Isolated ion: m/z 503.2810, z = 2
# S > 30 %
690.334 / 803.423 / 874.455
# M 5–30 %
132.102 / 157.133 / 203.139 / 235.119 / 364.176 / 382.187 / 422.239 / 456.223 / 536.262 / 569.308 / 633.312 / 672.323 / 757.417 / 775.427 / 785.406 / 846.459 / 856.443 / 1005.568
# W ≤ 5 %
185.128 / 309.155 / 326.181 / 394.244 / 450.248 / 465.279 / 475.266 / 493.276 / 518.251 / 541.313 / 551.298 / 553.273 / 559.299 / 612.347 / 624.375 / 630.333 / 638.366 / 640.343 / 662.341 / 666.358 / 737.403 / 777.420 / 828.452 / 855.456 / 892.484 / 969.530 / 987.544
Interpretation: HPFPGPGLAI
Assignment confidence: almost certain
Modifications: none
Molecular formula: C49H72N12O11
Precursor error: +3.1 ppm
Matched intensity: 81%
Cleavages seen: 7 of 9
Protein match: GMP synthase [glutamine-hydrolyzing] (GMPS, P49915)
Protein's organism: Homo sapiens
Observed mass: 1004.547 Da
Order not shown by the fragments: H1-P2, P4-G5
Peak labels:
mz,ion
690.334,b7
803.423,b8
874.455,b9
203.139,y2
132.102,y1
785.406,b8-H2O
672.323,b7-H2O
775.427,a8
364.176,b3-H2O
536.262,b5
856.443,b9-H2O
235.119,b2
846.459,a9
382.187,b3
633.312,b6
422.239,int(PGPGL)
493.276,int(PGPGLA)
185.128,y2-H2O
662.341,a7
624.375,y7
518.251,b5-H2O
309.155,int(PGPG)
553.273,int(PFPGPG)

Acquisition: The sample derives from Homo sapiens. Prep note: protease digestion skipped. Analysis was carried out on Q Exactive.